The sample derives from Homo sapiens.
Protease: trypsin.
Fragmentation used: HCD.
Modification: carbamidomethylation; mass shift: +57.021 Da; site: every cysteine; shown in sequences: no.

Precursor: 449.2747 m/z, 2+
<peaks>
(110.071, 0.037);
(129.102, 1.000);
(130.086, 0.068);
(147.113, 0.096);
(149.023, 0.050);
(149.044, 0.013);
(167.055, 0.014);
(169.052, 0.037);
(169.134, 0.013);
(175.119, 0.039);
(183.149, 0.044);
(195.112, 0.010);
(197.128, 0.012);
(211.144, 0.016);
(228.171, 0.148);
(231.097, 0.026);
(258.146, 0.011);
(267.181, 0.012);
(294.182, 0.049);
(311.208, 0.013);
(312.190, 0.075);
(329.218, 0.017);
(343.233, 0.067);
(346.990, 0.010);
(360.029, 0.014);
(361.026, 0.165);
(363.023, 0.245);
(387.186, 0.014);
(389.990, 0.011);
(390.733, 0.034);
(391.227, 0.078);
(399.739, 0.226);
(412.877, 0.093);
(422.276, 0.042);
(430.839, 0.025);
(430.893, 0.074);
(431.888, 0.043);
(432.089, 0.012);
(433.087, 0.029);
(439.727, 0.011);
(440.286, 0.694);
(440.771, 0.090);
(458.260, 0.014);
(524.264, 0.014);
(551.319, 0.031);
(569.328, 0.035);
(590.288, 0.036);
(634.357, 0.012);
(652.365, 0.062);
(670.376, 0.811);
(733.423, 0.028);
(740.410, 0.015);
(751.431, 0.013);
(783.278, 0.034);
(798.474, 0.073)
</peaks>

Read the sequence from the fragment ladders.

The uncharged mass of the precursor at m/z 449.2747 (2+) is 896.535 Da.

With water plus a proton (19.018) as the starting point, the y ladder from the C-terminus reads:
y1 147.113: +128.095 = K
y3 343.233: +196.120 = a mass that would fit P + V
y4 440.286: +97.053 = P
y5 569.328: +129.042 = E
y6 670.376: +101.048 = T
y7 798.474: +128.098 = K
From the final y ion to the full peptide (MH+): 99.07 = V

b ions: N-terminus first, starting mass one proton (1.007):
b2 228.171: +227.164 = a mass that would fit K + V
b3 329.218: +101.047 = T
b4 458.260: +129.042 = E
b6 652.365: +194.105 = a gap consistent with P + P
b7 751.431: +99.066 = V
From the last b ion to the whole peptide (MH+, less water): 128.10 = K

Joining the ladders at b 652.365 and y 343.233: 97.05 = P

The spectrum is assigned to VKTEPPVK, calculated mass 896.533 Da.

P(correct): 0.99
Ion assignments: 129.102 [y_1-H2O], 130.086 [y_1-NH3], 147.113 [y_1], 169.134 [internal-PV-CO], 195.112 [internal-PP], 197.128 [internal-PV], 211.144 [b_2-NH3], 228.171 [b_2], 231.097 [internal-TE], 294.182 [internal-PPV], 311.208 [b_3-H2O], 312.190 [b_3-NH3], 329.218 [b_3], 343.233 [y_3], 390.733 [y_7-H2O 2+], 391.227 [y_7-NH3 2+], 399.739 [y_7 2+], 422.276 [y_4-H2O], 440.286 [y_4], 458.260 [b_4], 551.319 [y_5-H2O], 569.328 [y_5], 634.357 [b_6-H2O], 652.365 [b_6], 670.376 [y_6], 733.423 [b_7-H2O], 751.431 [b_7], 798.474 [y_7]